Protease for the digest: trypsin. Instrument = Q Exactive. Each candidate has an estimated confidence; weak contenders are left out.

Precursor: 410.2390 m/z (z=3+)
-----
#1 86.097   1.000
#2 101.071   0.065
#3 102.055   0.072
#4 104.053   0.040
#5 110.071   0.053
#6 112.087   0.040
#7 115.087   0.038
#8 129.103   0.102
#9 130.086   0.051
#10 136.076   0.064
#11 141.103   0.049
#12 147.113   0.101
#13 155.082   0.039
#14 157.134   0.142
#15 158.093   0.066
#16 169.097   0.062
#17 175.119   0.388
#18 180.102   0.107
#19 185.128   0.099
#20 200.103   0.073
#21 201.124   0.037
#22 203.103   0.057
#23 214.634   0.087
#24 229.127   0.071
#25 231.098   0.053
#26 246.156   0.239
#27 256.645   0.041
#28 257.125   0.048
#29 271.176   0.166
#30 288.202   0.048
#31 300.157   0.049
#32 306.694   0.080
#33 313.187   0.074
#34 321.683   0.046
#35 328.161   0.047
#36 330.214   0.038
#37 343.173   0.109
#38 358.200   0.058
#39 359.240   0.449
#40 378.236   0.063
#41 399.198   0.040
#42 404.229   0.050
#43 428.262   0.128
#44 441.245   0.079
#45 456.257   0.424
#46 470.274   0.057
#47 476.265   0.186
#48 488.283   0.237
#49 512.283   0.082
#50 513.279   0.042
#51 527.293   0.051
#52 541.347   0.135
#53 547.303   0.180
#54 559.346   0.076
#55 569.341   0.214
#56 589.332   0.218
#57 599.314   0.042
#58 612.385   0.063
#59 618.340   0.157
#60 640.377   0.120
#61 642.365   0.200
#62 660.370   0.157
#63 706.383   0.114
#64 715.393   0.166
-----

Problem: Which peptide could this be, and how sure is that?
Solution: GRELIATELAR
Confidence: very high

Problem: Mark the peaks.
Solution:
m/z 86.10: immonium L/I
m/z 359.24: y3
m/z 456.26: b4
m/z 175.12: y1
m/z 246.16: y2
m/z 488.28: y4
m/z 589.33: y5
m/z 569.34: b5
m/z 660.37: y6
m/z 541.35: a5
m/z 428.26: a4
m/z 640.38: b6
m/z 343.17: b3
m/z 102.06: immonium E
m/z 229.13: y2-NH3
m/z 158.09: y1-NH3
m/z 612.39: a6
m/z 470.27: y4-H2O
m/z 203.10: int. TE-CO
m/z 231.10: int. TE
m/z 321.68: y6-H2O++
m/z 112.09: immonium R-NH3
Probable second peptide in the scan: IAQQAPAAGMLR (3+, m/z 409.56): b2 185.13, y2 288.20, b3 313.19, b4 441.25, y4 476.27, b5 512.28, y5 547.30, y6 618.34, y7 715.39